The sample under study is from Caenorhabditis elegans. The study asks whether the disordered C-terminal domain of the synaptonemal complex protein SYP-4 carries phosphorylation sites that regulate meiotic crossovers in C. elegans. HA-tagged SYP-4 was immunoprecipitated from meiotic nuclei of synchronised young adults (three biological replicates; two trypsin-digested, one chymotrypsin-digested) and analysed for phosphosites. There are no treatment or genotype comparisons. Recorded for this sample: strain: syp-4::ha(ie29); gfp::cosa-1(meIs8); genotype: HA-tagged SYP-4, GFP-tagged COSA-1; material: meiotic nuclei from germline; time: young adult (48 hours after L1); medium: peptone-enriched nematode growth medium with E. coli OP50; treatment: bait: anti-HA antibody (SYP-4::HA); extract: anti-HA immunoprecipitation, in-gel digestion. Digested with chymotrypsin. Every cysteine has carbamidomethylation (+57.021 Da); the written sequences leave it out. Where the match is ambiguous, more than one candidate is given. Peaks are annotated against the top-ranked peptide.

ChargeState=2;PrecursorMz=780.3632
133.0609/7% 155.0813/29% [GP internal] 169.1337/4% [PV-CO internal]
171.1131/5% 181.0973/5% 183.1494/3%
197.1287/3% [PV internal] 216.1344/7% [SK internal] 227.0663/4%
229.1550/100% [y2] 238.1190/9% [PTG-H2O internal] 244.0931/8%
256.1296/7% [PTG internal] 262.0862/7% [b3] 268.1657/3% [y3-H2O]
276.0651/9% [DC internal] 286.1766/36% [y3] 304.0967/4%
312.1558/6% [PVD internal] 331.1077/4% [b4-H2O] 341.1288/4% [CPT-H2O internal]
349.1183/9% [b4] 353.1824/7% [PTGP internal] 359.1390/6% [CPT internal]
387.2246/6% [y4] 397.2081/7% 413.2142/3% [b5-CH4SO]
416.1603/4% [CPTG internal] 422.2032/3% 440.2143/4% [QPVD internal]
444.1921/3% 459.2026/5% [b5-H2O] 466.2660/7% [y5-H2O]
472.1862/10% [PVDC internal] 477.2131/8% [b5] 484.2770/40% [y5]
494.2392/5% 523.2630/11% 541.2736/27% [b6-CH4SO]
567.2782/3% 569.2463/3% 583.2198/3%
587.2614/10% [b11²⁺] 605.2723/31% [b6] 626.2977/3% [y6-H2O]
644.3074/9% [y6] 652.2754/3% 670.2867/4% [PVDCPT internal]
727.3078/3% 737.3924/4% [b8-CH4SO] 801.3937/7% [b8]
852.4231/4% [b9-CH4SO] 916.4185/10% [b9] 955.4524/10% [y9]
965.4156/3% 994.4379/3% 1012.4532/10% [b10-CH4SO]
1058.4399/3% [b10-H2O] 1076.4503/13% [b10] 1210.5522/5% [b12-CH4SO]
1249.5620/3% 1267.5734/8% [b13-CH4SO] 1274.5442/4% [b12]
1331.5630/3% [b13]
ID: GGM[Oxidation]SKQPVDCPTGPL, probability 99%
Precursor error: -0.1 ppm | Intensity explained: 85% | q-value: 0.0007 | Source protein: Enoyl-[acyl-carrier-protein] reductase, mitochondrial (W09H1.5, O45903) | Residues: 256-270 | Precursor neutral mass: 1558.712 Da